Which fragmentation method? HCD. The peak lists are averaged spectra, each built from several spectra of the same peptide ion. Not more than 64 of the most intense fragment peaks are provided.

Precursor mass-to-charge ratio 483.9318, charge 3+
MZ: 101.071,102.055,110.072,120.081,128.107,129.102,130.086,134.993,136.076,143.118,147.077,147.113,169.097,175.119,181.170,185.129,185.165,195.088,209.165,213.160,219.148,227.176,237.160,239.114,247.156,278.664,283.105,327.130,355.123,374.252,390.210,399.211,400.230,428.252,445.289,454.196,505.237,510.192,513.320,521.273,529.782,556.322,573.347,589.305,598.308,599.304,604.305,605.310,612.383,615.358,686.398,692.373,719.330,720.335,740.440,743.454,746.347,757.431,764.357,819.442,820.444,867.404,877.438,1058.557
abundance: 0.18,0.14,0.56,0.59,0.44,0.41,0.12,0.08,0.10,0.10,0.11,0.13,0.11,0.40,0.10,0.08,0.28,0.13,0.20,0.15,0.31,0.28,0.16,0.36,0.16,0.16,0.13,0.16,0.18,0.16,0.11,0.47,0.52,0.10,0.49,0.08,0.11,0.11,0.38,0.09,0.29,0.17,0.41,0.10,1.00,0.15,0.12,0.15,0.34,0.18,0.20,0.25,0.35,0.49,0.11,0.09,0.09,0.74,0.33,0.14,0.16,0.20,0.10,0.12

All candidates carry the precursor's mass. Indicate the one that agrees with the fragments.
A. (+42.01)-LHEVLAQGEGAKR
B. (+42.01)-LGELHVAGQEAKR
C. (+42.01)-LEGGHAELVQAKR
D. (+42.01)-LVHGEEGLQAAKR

Candidate D.

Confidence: 0.99
Peak assignments:
imm(Q) 101.071
imm(E) 102.055
imm(H) 110.072
a1 128.107
y1 175.119
a2 227.176
b2-H2O 237.160
y5-NH3 2+ 278.664
y3 374.252
y11 3+ 399.211
y4 445.289
y10-NH3 2+ 521.273
y10 2+ 529.782
y5-NH3 556.322
y5 573.347
y11-H2O 2+ 589.305
y11 2+ 598.308
y7 743.454
b7-H2O 746.347
b7 764.357
b8 877.438
y10 1058.557